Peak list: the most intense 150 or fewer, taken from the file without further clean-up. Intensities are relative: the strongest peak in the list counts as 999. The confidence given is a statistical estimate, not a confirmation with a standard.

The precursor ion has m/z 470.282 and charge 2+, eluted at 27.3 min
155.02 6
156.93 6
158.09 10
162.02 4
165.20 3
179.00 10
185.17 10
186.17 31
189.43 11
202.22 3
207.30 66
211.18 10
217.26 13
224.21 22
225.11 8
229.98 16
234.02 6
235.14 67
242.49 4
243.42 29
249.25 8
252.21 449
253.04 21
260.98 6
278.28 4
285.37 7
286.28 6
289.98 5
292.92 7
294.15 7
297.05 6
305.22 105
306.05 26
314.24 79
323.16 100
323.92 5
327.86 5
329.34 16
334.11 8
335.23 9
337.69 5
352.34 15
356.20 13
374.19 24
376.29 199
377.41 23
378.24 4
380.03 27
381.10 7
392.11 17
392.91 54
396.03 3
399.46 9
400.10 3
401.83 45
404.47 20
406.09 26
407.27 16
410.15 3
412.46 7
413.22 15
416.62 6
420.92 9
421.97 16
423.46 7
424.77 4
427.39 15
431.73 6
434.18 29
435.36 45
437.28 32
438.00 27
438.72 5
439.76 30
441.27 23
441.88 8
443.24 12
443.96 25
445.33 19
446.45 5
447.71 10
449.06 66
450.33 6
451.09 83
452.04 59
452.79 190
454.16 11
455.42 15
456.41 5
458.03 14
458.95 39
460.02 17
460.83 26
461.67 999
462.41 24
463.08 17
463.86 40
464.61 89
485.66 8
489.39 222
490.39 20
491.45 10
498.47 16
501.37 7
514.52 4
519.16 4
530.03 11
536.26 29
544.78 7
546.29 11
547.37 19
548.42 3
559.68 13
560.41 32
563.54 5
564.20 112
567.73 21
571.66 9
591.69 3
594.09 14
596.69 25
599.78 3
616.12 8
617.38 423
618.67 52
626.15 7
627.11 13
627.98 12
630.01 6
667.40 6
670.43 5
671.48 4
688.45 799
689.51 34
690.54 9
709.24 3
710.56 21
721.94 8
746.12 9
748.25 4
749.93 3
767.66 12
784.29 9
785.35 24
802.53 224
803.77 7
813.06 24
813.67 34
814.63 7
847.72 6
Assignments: 376.29 (y1 +K(tmt)) | 489.39 (y2 +L) | 560.41 (y3 +A) | 617.38 (y4 +G) | 688.45 (y5 +A) | 802.53 (y6 +N) | 252.21 (b2 +HN) | 323.16 (b3 +A) | 451.09 (b5 +GA) | 564.20 (b6 +L) | 235.14 (b2-NH3) | 305.22 (b3-H2O) | 434.18 (b5-NH3) | 224.21 (a2) | 536.26 (a6) | 461.67 (parent-H2O^2+) | 377.41 (y1 isotope) | 490.39 (y2 isotope) | 689.51 (y5 isotope)
Top candidate: HNAGALK(tmt), very strong
Chemical formula: C38[13C]4H71N12[15N]O11; Monoisotopic mass: 938.5501 Da; Explained intensity: 64%; Observed mass: 938.549 Da; Order not fixed by the main ion series: none

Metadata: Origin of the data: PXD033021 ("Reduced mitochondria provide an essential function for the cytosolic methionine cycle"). This one is from Paratrimastix pyriformis. The sample: material: cells; tmt channels: differential centrifugation subcellular fractions (LOPIT). Digestion enzyme: trypsin. MS/MS on Orbitrap Fusion, fragmentation by CID. Fragment m/z values are accurate only to about 0.5.